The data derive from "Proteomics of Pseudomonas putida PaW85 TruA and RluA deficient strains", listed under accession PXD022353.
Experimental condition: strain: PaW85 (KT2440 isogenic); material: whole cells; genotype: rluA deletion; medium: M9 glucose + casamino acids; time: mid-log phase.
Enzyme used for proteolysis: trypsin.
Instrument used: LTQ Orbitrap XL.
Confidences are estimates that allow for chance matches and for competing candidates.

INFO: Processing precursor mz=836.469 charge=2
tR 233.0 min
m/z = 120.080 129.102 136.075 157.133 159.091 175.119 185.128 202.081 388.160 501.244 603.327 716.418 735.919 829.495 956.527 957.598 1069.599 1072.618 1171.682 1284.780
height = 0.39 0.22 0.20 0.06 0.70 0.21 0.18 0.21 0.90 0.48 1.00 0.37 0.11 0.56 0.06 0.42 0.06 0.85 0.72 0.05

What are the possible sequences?
1. SNWLVDKLIPSIMR [0.99]

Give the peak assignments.
imm(W) at 159.091; y1 at 175.119; b2 at 202.081; b3 at 388.160; b4 at 501.244; y5 at 603.327; y6 at 716.418; y12^2+ at 735.919; y7 at 829.495; b8 at 956.527; y8 at 957.598; b9 at 1069.599; y9 at 1072.618; y10 at 1171.682; y11 at 1284.780